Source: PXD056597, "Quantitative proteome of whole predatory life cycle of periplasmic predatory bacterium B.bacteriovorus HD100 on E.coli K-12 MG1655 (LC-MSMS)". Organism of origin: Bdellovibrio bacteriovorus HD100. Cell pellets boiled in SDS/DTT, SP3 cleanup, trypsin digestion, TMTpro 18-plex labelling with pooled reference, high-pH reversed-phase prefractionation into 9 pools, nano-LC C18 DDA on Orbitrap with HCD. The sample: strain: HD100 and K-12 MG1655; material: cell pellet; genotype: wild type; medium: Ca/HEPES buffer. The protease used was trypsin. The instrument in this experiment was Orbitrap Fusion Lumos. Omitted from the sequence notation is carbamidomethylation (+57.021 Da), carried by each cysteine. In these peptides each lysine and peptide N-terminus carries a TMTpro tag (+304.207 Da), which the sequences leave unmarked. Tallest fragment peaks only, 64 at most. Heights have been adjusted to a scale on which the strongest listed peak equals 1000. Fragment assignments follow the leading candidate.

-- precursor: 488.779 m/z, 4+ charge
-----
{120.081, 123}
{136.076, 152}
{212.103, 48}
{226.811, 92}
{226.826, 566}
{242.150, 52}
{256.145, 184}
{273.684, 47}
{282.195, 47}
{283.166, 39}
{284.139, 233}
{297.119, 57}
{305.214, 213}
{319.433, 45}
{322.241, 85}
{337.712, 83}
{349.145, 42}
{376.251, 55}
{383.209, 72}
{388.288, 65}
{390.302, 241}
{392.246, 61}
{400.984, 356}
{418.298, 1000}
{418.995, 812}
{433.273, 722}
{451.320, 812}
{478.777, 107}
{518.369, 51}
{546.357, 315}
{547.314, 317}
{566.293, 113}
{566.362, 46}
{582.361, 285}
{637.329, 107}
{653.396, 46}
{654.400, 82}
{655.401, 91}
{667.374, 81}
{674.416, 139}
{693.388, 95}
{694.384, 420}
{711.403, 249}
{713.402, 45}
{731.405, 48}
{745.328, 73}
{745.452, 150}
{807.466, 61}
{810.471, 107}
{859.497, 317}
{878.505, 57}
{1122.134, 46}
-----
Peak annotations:
451.32: y1 +K
582.36: y2 +M
711.40: y3 +E
810.47: y4 +V
433.27: b1 +Q
546.36: b2 +L
674.42: b3 +Q
745.45: b4 +A
859.50: b5 +N
693.39: y3-H2O
212.10: internal NP
242.15: internal LQ
256.15: internal PW-CO
284.14: internal PW
383.21: internal PWV
305.21: whole tag
Peptide call: QLQANPWVEMK, high
Modifications: only the fixed ones; Chemical formula: C76[13C]14H144N18[15N]4O23S; Share of listed intensity explained: 41%; Bond coverage: 9 of 10; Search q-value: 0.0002; Organism: Bdellovibrio bacteriovorus; Order taken from the database: P6-W7